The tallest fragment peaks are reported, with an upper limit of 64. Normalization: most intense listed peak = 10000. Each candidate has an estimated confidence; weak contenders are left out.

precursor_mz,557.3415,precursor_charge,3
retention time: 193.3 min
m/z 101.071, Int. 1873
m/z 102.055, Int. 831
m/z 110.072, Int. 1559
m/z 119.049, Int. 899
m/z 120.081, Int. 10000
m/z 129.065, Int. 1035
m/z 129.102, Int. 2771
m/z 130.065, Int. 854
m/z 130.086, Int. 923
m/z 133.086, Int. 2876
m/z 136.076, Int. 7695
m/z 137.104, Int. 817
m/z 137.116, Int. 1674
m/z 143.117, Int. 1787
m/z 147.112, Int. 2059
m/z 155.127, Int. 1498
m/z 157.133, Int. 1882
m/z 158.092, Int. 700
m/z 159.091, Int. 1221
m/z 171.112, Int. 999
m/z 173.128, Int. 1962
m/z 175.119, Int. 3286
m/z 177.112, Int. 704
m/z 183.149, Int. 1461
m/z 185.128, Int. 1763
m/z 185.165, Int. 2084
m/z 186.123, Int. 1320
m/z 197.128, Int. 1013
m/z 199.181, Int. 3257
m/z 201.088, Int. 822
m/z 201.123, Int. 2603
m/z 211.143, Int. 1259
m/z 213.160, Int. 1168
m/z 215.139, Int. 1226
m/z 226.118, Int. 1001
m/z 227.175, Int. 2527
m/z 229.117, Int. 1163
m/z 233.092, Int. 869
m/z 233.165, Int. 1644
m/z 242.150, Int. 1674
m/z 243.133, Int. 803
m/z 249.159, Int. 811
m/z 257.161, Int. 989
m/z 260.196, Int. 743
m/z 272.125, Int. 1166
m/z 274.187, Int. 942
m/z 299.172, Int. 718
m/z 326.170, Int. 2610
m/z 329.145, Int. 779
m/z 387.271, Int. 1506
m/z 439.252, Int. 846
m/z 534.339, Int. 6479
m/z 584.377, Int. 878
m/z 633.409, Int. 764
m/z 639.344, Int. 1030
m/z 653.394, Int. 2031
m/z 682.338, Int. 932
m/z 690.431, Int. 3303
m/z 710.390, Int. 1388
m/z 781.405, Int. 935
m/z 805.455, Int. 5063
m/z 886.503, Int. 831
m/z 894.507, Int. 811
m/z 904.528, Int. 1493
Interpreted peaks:
175.119,y1
274.187,y2
387.271,y3
534.339,y4
633.409,y5
690.431,y6
805.455,y7
904.528,y8
227.175,b2
653.394,b6
158.092,y1-NH3
257.161,y2-NH3
199.181,a2
272.125,int(VDG)
299.172,int(QGL)
101.071,Q immonium
120.081,F immonium
Best hit: LIIQQGLVDGVFLVR (confidence 99%)
Formula: C78H132N20O20; Share of listed intensity explained: 40%; Cleavages seen: 10 of 14; Protein's organism: Homo sapiens; Neutral mass: 1669.003 Da; Residues whose order the peaks leave open: I3-G6

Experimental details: The sample under study is from Homo sapiens. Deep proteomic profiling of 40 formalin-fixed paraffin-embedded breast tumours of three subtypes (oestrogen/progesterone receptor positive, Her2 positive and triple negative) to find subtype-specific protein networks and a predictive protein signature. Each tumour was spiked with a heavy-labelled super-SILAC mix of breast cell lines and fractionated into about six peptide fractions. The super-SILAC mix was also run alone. Protein cleavage by trypsin. For these spectra the fragmentation method was HCD.